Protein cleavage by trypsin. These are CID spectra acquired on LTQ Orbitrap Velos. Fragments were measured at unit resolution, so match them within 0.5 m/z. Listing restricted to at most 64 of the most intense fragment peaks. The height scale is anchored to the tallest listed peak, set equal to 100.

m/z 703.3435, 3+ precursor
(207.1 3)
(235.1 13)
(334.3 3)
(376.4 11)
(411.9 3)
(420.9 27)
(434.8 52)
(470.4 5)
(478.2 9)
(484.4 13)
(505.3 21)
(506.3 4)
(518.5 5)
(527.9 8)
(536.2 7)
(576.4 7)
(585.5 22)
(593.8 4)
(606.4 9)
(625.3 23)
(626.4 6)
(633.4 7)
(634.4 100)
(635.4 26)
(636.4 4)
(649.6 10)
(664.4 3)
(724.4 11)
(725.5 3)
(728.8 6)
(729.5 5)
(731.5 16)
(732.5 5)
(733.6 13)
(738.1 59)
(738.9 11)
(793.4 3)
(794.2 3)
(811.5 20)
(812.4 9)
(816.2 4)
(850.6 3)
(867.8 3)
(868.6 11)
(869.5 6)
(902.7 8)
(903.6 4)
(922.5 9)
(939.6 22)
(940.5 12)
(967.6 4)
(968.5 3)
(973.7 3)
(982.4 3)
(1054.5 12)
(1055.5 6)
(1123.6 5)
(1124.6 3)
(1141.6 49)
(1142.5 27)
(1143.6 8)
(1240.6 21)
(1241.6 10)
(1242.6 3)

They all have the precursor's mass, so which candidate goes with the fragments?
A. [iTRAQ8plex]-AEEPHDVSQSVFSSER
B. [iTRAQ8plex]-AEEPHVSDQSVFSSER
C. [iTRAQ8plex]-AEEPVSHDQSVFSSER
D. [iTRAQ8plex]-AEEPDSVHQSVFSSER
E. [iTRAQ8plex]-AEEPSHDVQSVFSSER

B, that is, [iTRAQ8plex]-AEEPHVSDQSVFSSER. Matching the b and y ions to the spectrum gives 19 for A, 23 for B, 18 for C, 16 for D and 17 for E.

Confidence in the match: 99%
Assignments: 376.4: b1; 434.8: b5(2+); 470.4: y8(2+); 478.2: y4; 484.4: b6(2+); 505.3: b2; 506.3: b2+i; 576.4: b8-H2O(2+); 585.5: b8(2+); 606.4: a3; 625.3: y5; 626.4: y5+i; 634.4: b3; 635.4: b3+i; 649.6: b9(2+); 724.4: y6; 725.5: y6+i; 731.5: b4; 732.5: b4+i; 733.6: b11-H2O(2+); 738.1: y13(2+); 811.5: y7; 812.4: y7+i; 816.2: b12(2+); 868.6: b5; 869.5: b5+i; 922.5: y8-NH3; 939.6: y8; 940.5: y8+i; 967.6: b6; 968.5: b6+i; 1054.5: y9 or b7; 1123.6: y10-H2O; 1141.6: y10; 1142.5: y10+i; 1240.6: y11; 1241.6: y11+i